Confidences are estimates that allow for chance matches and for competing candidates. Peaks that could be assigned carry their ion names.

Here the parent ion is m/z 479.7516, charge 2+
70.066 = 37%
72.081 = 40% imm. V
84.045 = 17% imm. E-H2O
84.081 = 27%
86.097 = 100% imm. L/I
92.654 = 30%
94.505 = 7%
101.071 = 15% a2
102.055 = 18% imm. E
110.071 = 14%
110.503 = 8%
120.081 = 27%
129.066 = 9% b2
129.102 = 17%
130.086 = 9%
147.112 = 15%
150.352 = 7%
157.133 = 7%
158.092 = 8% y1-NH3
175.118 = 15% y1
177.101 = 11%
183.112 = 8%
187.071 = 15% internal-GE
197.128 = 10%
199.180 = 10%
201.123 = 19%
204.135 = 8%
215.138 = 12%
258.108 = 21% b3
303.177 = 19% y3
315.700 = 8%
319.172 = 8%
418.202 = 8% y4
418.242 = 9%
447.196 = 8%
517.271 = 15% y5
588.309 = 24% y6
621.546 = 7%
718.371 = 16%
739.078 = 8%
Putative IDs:
1) AGELAVDAGR (prob. 0.99)
Molecular formula: C39H67N13O15; Calculated monoisotopic mass: 957.4880 Da; Error: +0.7 ppm; From protein: GTPase IMAP family member 4-like (LOC115595766, A0A671XD59); Protein's organism: Sparus aurata; Residues whose order the peaks leave open: A1-G2, A8-G9

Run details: Material from Sparus aurata was analysed. Conditions of this sample: material: skin mucus; treatment: hypoxia. Proteins were cut into peptides with trypsin. MS used: Q Exactive.